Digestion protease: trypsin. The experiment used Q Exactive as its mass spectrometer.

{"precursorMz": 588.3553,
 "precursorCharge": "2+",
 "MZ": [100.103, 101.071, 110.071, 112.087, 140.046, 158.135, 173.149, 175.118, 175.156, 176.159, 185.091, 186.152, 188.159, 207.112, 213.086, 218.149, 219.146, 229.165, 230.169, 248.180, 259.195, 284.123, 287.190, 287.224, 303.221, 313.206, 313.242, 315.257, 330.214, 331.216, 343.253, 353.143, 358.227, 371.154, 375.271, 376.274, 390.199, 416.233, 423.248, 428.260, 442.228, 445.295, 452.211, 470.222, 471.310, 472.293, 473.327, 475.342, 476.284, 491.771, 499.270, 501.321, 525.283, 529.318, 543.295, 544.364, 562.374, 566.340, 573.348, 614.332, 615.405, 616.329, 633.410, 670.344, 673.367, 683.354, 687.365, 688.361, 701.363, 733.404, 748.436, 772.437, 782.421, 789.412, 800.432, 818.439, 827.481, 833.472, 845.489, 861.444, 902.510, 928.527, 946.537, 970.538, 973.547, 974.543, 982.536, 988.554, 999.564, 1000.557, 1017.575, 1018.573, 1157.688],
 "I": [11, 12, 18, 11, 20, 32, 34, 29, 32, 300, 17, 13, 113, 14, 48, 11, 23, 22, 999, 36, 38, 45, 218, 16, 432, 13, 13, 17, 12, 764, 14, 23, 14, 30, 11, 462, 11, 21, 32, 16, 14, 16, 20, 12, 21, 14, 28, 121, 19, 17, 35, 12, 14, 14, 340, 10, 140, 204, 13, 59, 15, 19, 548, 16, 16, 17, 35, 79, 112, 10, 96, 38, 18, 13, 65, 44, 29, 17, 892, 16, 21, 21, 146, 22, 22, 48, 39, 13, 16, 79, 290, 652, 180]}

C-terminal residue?
Lysine, written K.

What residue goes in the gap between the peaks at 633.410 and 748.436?
The residue matching the gap of 115.026 is aspartate (D), residue mass 115.027.

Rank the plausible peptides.
[+229.1629]-TPDASVK[+229.1629]
Probability: 99%

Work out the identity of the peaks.
230.169 → cleaved tag
845.489 → y6+
331.216 → b1+
633.410 → y4+
376.274 → y1+
303.221 → a1+
543.295 → b3+
562.374 → y3+
475.342 → y2+
701.363 → b5+
748.436 → y5+
800.432 → b6+
614.332 → b4+
213.086 → internal PD
284.123 → internal PDA
772.437 → a6+
423.248 → y6++
371.154 → internal PDAS
827.481 → y6-H2O+
782.421 → b6-H2O+
683.354 → b5-H2O+
185.091 → internal PD-CO
673.367 → a5+
615.405 → y4-H2O+
525.283 → b3-H2O+
470.222 → internal PDASV
544.364 → y3-H2O+